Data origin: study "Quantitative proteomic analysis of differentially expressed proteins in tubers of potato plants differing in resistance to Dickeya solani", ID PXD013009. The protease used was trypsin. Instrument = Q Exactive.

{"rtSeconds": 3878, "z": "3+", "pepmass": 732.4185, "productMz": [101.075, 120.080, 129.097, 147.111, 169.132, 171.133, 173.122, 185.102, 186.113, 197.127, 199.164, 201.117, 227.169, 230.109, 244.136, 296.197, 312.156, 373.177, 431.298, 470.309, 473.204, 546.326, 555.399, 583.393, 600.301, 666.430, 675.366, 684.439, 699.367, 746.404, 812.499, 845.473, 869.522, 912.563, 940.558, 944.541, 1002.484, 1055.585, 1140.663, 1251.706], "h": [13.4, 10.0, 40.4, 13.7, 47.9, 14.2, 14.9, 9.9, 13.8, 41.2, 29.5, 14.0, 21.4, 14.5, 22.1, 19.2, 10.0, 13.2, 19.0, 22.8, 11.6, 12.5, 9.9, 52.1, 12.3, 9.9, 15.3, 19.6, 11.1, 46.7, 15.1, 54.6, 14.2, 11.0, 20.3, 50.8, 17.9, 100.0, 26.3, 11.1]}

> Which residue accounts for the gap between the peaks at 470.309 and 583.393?
For a gap of 113.084, the match is leucine or isoleucine (L/I), with residue mass 113.084.

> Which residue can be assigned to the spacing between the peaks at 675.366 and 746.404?
The match is alanine (A): gap 71.038, residue mass 71.037.

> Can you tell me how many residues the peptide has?
Number of residues: 21.

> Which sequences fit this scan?
RITVITQGADPVVVAEDGKVK
Certainty: 99%

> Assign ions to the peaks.
1055.585: b10 | 845.473: y8 | 583.393: b5 | 944.541: y9 | 169.132: internal PV-CO | 746.404: y7 | 197.127: internal PV | 1140.663: y11 | 470.309: b4 | 940.558: b9 | 684.439: b6 | 296.197: internal PVV | 431.298: y4 | 675.366: y6 | 812.499: b7 | 869.522: b8 | 147.111: y1 | 546.326: y5 | 1251.706: b12 | 912.563: a9 | 312.156: internal DPV | 666.430: b6-H2O | 555.399: a5

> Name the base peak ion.
The ion at m/z 1055.585 is b10, corresponding to the first 10 residues (RITVITQGAD), charge 1+.